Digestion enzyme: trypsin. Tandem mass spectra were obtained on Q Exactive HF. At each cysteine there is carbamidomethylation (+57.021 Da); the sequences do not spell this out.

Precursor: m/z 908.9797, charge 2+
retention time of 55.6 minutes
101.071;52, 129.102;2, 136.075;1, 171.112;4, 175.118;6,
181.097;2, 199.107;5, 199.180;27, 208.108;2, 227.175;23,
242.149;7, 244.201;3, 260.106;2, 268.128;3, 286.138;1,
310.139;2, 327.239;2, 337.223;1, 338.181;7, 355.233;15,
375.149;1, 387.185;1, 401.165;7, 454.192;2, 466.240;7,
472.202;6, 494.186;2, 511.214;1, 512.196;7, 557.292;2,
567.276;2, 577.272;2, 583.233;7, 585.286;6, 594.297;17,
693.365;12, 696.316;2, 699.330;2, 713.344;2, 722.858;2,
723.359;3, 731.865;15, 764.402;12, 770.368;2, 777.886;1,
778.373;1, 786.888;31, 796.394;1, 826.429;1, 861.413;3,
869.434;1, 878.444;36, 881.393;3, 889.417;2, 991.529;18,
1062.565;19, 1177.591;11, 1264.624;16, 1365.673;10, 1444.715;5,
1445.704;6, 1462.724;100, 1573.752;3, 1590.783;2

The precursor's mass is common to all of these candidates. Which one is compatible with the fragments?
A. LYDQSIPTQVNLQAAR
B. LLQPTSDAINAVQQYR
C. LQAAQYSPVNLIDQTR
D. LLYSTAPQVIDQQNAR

Result: B, LLQPTSDAINAVQQYR. Matched b and y ions stand at 1 for A, 18 for B, 2 for C and 3 for D.

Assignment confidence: firm
Assigned peaks: 101.071: Imm-Q | 136.075: Imm-Y | 171.112: internal AV | 175.118: y1 | 181.097: internal PT-H2O | 199.107: internal PT | 199.180: a2 | 227.175: b2 | 242.149: internal LQ | 268.128: internal PTS-H2O | 286.138: internal PTS | 327.239: a3 | 337.223: b3-H2O | 338.181: y2 | 355.233: b3 | 375.149: internal TSDA | 387.185: internal SDAI | 401.165: internal PTSD | 466.240: y3 | 472.202: internal PTSDA | 577.272: y4-NH3 | 585.286: internal PTSDAI | 594.297: y4 | 693.365: y5 | 722.858: y13-H2O++ | 723.359: y13-NH3++ | 731.865: y13++ | 764.402: y6 | 786.888: y14-H2O++ | 826.429: b8 | 861.413: y7-NH3 | 878.444: y7 | 991.529: y8 | 1062.565: y9 | 1177.591: y10 | 1264.624: y11 | 1365.673: y12 | 1444.715: y13-H2O | 1445.704: y13-NH3 | 1462.724: y13 | 1573.752: y14-NH3 | 1590.783: y14